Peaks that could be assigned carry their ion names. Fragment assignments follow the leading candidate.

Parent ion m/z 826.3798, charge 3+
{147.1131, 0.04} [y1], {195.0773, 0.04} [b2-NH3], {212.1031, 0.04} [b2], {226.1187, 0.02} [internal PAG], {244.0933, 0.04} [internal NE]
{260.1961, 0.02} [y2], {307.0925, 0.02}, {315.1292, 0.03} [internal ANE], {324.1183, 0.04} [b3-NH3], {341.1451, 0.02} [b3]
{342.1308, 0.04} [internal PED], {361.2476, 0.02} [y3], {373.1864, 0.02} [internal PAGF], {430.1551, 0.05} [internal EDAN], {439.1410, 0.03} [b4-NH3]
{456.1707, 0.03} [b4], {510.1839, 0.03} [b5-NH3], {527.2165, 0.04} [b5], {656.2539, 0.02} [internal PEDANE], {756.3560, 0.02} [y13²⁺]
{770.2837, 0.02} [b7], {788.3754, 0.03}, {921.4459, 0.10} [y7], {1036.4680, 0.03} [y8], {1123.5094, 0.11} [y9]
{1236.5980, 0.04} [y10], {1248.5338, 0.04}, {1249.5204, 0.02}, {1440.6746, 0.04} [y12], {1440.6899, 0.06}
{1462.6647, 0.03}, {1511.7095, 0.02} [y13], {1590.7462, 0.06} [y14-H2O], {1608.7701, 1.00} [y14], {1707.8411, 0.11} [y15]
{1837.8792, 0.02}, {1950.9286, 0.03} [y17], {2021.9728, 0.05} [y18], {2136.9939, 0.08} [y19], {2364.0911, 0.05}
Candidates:
* NPEDANEVPAGFLSDC(+57.02)REDTLK (99%)
Modifications: carbamidomethylation on C16 | Error: -0.0 ppm | Cleavages seen: 15 of 21 | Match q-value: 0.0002 | From protein: Probable glutamine--tRNA ligase (LOC113508384, A0A7E5X451) | Position in protein: 707-728 | Organism: Trichoplusia ni | Measured neutral mass: 2476.118 Da

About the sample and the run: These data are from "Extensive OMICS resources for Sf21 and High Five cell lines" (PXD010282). The study covers Spodoptera frugiperda and Trichoplusia ni. Digestion enzyme: trypsin. The peak lists were processed by MaxQuant, which moves fragments of known charge to their 1+ m/z.